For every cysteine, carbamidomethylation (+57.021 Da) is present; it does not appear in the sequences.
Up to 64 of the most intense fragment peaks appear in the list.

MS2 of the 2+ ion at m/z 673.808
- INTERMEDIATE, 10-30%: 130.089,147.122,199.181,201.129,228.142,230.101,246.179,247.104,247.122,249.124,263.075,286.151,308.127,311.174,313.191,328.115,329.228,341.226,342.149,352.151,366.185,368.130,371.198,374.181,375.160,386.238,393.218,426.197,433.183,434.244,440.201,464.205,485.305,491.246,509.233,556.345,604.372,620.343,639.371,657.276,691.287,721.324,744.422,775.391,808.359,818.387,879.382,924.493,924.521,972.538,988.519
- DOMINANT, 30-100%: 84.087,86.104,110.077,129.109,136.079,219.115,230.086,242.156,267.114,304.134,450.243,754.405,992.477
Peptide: YM[Oxidation]GIDMAVGM[Oxidation]VK (confidence 45%); else YMGIDM[Oxidation]AVGM[Oxidation]VK (confidence 40%); else YM[Oxidation]GIDM[Oxidation]AVGMVK (confidence 5%)
These differ only in where the modification sits.
From protein: Fructose-bisphosphate aldolase (fba, P56109)
Residues: 55-66
Protein's organism: Helicobacter pylori
Neutral mass: 1345.601 Da
Interpreted peaks, taking the likeliest candidate: a1 at 136.079, b3-CH4SO at 304.134, y4 at 450.243, y1-NH3 at 130.089, y4-CH4SO at 386.238, b8-H2O at 879.382, b2-CH4SO at 247.104, y2 at 246.179, b3 at 368.130, y3 at 393.218, y5-CH4SO at 485.305, y6-CH4SO at 556.345, y6 at 620.343

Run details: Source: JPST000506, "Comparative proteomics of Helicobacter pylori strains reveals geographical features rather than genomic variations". Conditions of this sample: organism: Helicobacter pylori. Proteins were digested with trypsin.